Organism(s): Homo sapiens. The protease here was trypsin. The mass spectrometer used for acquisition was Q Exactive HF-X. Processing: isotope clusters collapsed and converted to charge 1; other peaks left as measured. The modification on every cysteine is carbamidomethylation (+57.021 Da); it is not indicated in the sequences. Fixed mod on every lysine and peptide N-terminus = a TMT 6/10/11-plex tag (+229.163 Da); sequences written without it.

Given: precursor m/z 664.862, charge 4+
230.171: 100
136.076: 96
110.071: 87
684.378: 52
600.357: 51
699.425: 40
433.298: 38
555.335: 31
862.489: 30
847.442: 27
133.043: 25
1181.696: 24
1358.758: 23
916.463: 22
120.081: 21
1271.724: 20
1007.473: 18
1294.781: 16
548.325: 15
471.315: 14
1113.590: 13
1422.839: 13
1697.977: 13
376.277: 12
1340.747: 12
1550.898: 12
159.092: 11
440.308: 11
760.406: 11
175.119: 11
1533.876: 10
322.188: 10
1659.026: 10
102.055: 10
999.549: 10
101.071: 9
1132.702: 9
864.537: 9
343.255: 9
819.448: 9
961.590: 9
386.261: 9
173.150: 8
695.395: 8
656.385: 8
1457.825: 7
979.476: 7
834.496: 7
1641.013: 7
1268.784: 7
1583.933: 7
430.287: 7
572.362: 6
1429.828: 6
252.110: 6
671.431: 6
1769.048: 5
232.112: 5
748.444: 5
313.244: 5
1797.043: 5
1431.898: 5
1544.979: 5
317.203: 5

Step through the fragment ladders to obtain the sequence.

The precursor has m/z 664.862 and charge 4+, which gives a neutral mass of 2655.419 Da.

y ions read from the C-terminal end; the starting point is water plus a proton (19.018):
y1 376.277: +357.259 = K(+229.16)
y2 433.298: +57.021 = G
y3 548.325: +115.027 = D
y4 695.395: +147.070 = F
y6 1181.696: +486.301 = tentatively E + K(+229.16), order unknown
y7 1294.781: +113.085 = L/I
y8 1422.839: +128.058 = Q
y9 1550.898: +128.059 = Q
Final y -> MH+: 1105.53 = a gap, not read here

The b series is read from the N-terminus and starts from a proton (1.007):
b2 440.308: +439.301 = tentatively L/I + P, after taking off the terminal +229.16, order unknown
b3 555.335: +115.027 = D
b4 684.378: +129.043 = E
b5 847.442: +163.064 = Y
b6 1007.473: +160.031 = C(+57.02)

From b 1007.473, y 1550.898 and the neutral mass: 99.06 = V

These singly charged ions give only part of the sequence: (439.301 Da)DEYCVQQL(486.301 Da)FDGK. L = Leu or Ile.

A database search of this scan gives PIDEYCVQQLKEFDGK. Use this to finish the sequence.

The gap of 439.301 is (tmt)-PI, calculated 439.300.
The gap of 486.301 is K(tmt)E, calculated 486.300.
Its calculated mass is 2655.419 Da, and the precursor gives 2655.419.

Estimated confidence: firm, 99%
Explained peaks: 101.071 -> imm(Q), 102.055 -> imm(E), 120.081 -> imm(F), 133.043 -> imm(C(cam)), 136.076 -> imm(Y), 230.171 -> tag ion, 376.277 -> y(1), 433.298 -> y(2), 440.308 -> b(2), 548.325 -> y(3), 555.335 -> b(3), 656.385 -> a(4), 684.378 -> b(4), 695.395 -> y(4), 819.448 -> a(5), 847.442 -> b(5), 979.476 -> a(6), 1007.473 -> b(6), 1181.696 -> y(6), 1294.781 -> y(7), 1422.839 -> y(8), 1533.876 -> y(9)-17, 1550.898 -> y(9)